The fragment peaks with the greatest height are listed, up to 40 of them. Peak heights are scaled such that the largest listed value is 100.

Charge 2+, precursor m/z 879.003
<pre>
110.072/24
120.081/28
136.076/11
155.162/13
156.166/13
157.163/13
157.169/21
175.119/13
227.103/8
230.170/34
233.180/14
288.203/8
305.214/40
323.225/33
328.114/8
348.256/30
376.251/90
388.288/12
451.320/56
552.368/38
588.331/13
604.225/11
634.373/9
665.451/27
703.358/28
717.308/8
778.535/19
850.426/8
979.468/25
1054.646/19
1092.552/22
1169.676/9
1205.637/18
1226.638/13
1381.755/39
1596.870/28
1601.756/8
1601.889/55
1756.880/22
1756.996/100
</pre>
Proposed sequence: [+304.2071]-APDDFELLTK[+304.2071], 99%
Formula: C68[13C]14H131N13[15N]4O24
Cleavages seen: 8 of 9
Protein: trimethyllysine dioxygenase (TMLHE, A0A9F5J211)
Protein positions: 294-303
Species: Python bivittatus
Fragment ions: immonium F (120.081), whole tag (305.214), internal PDD (328.114), a1 (348.256), b1 (376.251), y1 (451.320), y2 (552.368), b3 (588.331), internal PDDFE (604.225), y3 (665.451), b4 (703.358), internal PDDFEL (717.308), y4 (778.535), b5 (850.426), b6 (979.468), y6 (1054.646), b7 (1092.552), y7 (1169.676), b8 (1205.637), y9 (1381.755), prec (1756.996)

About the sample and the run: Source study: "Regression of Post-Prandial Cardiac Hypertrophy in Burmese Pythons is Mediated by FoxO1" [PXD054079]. Source species: Python bivittatus. Conditions of this sample: material: heart ventricle tissue; mixed: pooled feeding timepoints (TMT multiplex). Proteins were digested with trypsin. Acquired on Q Exactive HF-X. Processing: isotope clusters collapsed and converted to charge 1; other peaks left as measured.